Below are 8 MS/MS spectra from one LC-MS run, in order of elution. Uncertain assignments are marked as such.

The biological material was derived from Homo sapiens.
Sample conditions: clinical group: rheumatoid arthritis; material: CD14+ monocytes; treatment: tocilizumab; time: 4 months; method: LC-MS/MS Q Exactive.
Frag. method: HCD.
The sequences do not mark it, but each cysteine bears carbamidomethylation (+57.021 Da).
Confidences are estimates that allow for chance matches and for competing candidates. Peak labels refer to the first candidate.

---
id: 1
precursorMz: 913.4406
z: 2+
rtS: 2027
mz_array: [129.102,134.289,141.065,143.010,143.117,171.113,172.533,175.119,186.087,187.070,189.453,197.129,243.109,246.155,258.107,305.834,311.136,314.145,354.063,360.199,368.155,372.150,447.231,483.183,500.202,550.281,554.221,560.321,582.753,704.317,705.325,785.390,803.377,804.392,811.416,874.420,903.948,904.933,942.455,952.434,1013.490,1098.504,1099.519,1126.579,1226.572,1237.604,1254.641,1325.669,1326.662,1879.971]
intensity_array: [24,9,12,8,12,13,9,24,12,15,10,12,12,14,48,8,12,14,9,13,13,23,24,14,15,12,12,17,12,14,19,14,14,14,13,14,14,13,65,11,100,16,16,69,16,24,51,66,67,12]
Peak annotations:
mz,ion
175.119,y1
186.087,int. AN
187.070,b2
243.109,int. NQ
258.107,b3
314.145,int. ANQ
360.199,y3
372.150,b4
447.231,y4
483.183,b5-NH3
500.202,b5
554.221,b6-NH3
560.321,y5
811.416,y7
942.455,y8
1013.490,y9
1126.579,y10
1237.604,y11-NH3
1254.641,y11
1325.669,y12
1326.662,y12 iso1
Top candidate: ADANQAQLAMNHLSGQR isolated at M+1
Reliability: 0.90
Close rivals: none found
Mods: none; Molecular formula: C73H121N27O26S; Protein's organism: Homo sapiens

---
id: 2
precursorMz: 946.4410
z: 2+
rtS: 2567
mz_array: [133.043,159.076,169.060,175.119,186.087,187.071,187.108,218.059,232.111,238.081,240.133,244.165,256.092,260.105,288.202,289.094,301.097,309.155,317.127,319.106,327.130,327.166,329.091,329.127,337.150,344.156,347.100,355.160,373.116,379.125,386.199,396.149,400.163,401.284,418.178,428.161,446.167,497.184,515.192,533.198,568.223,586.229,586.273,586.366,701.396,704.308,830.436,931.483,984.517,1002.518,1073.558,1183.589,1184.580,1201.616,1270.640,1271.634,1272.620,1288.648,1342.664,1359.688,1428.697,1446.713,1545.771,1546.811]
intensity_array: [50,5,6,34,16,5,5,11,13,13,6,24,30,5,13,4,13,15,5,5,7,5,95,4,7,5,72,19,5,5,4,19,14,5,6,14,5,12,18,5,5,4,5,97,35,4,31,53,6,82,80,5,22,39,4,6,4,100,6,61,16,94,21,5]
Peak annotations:
mz,ion
133.043,imm C(cam)
159.076,a2
169.060,b2-H2O
175.119,y1
186.087,int. GQ
187.071,b2
187.108,int. VS
218.059,int. GC
232.111,int. CV-CO
260.105,int. CV
288.202,y2
317.127,int. GCV
319.106,a3
329.091,b3-H2O
347.100,b3
401.284,y3
418.178,a4
428.161,b4-H2O
446.167,b4
515.192,b5-H2O
533.198,b5
586.229,b6-H2O
586.366,y5
701.396,y6
830.436,y7
931.483,y8
984.517,y9-H2O
1002.518,y9
1073.558,y10
1184.580,y11-NH3
1201.616,y11
1270.640,y12-H2O
1271.634,y12-H2O iso1
1288.648,y12
1342.664,y13-NH3
1359.688,y13
1428.697,y14-H2O
1446.713,y14
1545.771,y15
Top candidate: EGCVSASQAATEDGQLLR
Reliability: 0.99
Close rivals: none found
Mods: only the fixed ones; Molecular formula: C75H126N24O31S; Protein's organism: Homo sapiens

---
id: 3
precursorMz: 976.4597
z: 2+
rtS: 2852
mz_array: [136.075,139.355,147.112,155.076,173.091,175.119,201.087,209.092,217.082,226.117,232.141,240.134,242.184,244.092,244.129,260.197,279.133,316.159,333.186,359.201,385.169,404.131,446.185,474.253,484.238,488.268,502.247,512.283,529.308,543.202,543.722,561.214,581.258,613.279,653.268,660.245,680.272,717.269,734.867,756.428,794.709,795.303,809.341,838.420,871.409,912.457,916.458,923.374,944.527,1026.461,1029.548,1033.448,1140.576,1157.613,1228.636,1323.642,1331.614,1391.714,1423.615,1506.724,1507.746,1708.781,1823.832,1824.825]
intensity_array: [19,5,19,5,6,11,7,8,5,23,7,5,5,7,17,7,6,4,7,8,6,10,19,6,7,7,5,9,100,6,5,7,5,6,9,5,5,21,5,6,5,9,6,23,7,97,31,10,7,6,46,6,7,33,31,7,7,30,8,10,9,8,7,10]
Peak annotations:
mz,ion
136.075,imm Y
175.119,y1
226.117,b2-H2O
232.141,y2
244.129,b2
316.159,y3-NH3
333.186,y3
446.185,b4
512.283,y5-NH3
529.308,y5
543.202,b5-H2O
561.214,b5
756.428,y7
795.303,b7
916.458,y8
923.374,b8
1029.548,y9
1140.576,y10-NH3
1157.613,y10
1228.636,y11
1391.714,y12
1423.615,b12
1506.724,y13
1708.781,y15
1823.832,y16
1824.825,y16 iso1
Top candidate: KDSDDYAQLCNIPVTGR
Reliability: 0.99
Close rivals: none found
Mods: only the fixed ones; Molecular formula: C81H130N24O30S; Protein's organism: Homo sapiens

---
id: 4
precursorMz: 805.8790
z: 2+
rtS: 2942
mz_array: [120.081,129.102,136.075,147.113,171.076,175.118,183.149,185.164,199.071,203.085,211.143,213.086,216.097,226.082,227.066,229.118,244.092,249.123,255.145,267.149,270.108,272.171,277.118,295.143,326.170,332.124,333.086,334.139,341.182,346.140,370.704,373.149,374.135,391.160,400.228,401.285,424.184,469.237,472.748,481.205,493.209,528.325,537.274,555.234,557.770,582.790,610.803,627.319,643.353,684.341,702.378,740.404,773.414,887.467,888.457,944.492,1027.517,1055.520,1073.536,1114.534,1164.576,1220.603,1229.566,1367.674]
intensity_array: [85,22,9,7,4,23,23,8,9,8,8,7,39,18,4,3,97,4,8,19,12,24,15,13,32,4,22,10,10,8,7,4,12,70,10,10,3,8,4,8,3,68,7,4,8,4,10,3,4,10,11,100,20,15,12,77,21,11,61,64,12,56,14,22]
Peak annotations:
mz,ion
120.081,imm F
175.118,y1
213.086,int. PD
216.097,a2
226.082,b2-H2O
227.066,b2-NH3
244.092,b2
249.123,int. EF-CO
255.145,y2-NH3
267.149,int. FF-CO
272.171,y2
277.118,int. EF
295.143,int. FF
334.139,int. FEG
341.182,int. PDK
370.704,y6^2
373.149,b3-H2O
374.135,b3-NH3
391.160,b3
400.228,y3
424.184,int. EFF
469.237,int. PDKQ
472.748,y8^2
481.205,int. FFEG
528.325,y4
537.274,y9^2
610.803,y10^2
643.353,y5
684.341,y11^2
740.404,y6
887.467,y7
944.492,y8
1055.520,y9-H2O
1073.536,y9
1220.603,y10
1367.674,y11
Top candidate: NEFFEGFPDKQPR
Reliability: 0.99
Close rivals: none found
Mods: none; Molecular formula: C74H103N19O22; Protein's organism: Homo sapiens

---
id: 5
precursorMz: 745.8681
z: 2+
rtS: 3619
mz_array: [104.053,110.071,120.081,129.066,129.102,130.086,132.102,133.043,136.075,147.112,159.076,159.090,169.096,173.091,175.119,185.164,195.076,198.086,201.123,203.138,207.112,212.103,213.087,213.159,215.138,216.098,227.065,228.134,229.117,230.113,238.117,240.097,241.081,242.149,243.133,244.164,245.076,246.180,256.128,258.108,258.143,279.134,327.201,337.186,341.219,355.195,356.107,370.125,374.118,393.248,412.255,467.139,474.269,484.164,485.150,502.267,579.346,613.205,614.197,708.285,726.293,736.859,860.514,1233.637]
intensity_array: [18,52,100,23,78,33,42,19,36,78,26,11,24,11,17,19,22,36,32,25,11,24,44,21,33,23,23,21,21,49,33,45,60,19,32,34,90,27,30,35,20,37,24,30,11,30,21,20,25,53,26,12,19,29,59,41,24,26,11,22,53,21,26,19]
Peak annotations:
mz,ion
120.081,imm F
129.102,y1-H2O
130.086,y1-NH3
147.112,y1
230.113,a2
238.117,int. PAS-H2O
240.097,b2-H2O
241.081,b2-NH3
246.180,y2
256.128,int. PAS
258.108,b2
258.143,int. ASV
355.195,int. PASV
356.107,int. EEN(deam)-H2O
370.125,b3-NH3
374.118,int. EEN(deam)
393.248,y3
484.164,b4-H2O
485.150,b4-NH3
502.267,int. PASVF
579.346,y5
613.205,b5-H2O
614.197,b5-NH3
726.293,b6-H2O
736.859,precursor-H2O^2
860.514,y8
1233.637,y11
Top candidate: QEEN(deam)EIPASVFVK
Reliability: 0.99
Close rivals: none found
Mods: deamidation on N4; Molecular formula: C66H103N15O24; Protein's organism: Homo sapiens

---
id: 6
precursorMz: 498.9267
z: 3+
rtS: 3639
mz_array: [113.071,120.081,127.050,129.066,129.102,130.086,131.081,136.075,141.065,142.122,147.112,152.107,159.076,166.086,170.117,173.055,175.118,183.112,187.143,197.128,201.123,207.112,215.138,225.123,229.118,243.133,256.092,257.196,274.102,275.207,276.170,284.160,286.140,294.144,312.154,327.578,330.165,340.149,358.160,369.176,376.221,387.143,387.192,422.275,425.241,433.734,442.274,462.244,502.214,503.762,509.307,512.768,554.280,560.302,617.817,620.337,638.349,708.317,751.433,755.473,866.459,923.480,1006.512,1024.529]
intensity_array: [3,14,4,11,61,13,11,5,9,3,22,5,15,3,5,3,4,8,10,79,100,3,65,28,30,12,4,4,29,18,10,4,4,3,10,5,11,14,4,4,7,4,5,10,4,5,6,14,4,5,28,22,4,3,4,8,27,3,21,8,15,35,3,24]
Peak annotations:
mz,ion
120.081,imm F
129.102,y1-H2O
130.086,y1-NH3
131.081,int. TG-CO
141.065,int. TG-H2O
147.112,y1
159.076,int. TG
173.055,int. GD
201.123,int. LD-CO
215.138,a2
225.123,b2-H2O
229.118,int. LD
243.133,b2
256.092,int. TGD-H2O
257.196,y2-H2O
274.102,int. TGD
275.207,y2
276.170,int. FK
286.140,int. GDL
330.165,a3
340.149,b3-H2O
358.160,b3
376.221,y6^2
422.275,y3
433.734,y7^2
462.244,y8^2
503.762,y9-H2O^2
509.307,y4
512.768,y9^2
554.280,b5-H2O
560.302,y10-H2O^2
617.817,y11-H2O^2
620.337,y5-H2O
638.349,y5
751.433,y6
866.459,y7
923.480,y8
1006.512,y9-H2O
1024.529,y9
Top candidate: ELDLTGDLESFKK
Reliability: 0.99
Close rivals: none found
Mods: none; Molecular formula: C66H107N15O24; Protein's organism: Homo sapiens

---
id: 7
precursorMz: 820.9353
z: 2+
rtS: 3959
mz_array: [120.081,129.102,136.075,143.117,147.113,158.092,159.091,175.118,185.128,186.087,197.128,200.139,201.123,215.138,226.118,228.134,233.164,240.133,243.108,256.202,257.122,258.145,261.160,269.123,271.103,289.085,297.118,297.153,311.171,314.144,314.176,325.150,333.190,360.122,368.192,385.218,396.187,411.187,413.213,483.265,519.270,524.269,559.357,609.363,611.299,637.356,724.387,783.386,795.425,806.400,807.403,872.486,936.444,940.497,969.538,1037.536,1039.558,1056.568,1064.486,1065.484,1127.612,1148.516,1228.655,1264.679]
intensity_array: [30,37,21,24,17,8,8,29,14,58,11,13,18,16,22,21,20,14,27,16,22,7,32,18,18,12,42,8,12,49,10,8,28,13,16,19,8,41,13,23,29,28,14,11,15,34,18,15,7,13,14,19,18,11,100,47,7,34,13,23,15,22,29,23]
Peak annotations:
mz,ion
129.102,y1-H2O
147.113,y1
158.092,a2
159.091,imm W
186.087,b2
228.134,int. AGV
240.133,int. GVT-H2O
243.108,int. NAG
257.122,b3
258.145,int. GVT
297.118,b4-NH3
314.144,b4
333.190,y2
385.218,a5
396.187,b5-NH3
411.187,int. PPTD
413.213,b5
524.269,int. PPTDL
559.357,y4
637.356,int. PPTDLI
872.486,y7
969.538,y8
1039.558,y9-NH3
1056.568,y9
1064.486,b12-H2O
1065.484,b12-NH3
1127.612,y10
1228.655,y11
Top candidate: ANAGVTASPPTDLIWK
Reliability: 0.99
Close rivals: none found
Mods: none; Molecular formula: C74H117N19O23; Protein's organism: Homo sapiens

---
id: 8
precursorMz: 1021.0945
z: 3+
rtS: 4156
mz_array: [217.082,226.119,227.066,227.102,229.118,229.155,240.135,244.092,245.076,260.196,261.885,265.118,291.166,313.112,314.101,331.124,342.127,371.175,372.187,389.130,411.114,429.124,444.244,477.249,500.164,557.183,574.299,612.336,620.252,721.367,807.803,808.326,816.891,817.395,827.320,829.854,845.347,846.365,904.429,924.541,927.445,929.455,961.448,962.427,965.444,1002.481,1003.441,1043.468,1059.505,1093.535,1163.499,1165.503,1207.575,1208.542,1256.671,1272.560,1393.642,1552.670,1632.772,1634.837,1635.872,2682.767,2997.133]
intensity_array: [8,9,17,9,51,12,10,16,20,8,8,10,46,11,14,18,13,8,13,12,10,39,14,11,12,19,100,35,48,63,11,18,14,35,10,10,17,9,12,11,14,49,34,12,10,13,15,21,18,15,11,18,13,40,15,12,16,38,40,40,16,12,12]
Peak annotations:
mz,ion
217.082,a2
227.066,b2-H2O
240.135,int. PAA
244.092,int. DAG
245.076,b2
291.166,y3
314.101,b3-H2O
331.124,int. SDAG
371.175,int. PWS
372.187,int. NKE
389.130,int. DSDA
429.124,b4-H2O
477.249,y4
500.164,b5-H2O
557.183,b6-H2O
574.299,y5
721.367,y6
816.891,y14^2
961.448,y17^2
965.444,y8
1093.535,y9
1207.575,y10
1208.542,y21^2
1272.560,y23^2
1393.642,y11
1632.772,y14
Top candidate: EDSDAGASN(deam)EYDSSPAAWNKEDFPWSGK
Reliability: 0.65
Close rivals: EDSDAGASNEYDSSPAAWNKEDFPWSGK isolated at M+1 (prob. 0.25)
Either deamidation, or the instrument picked a heavier isotope.
Protein's organism: Homo sapiens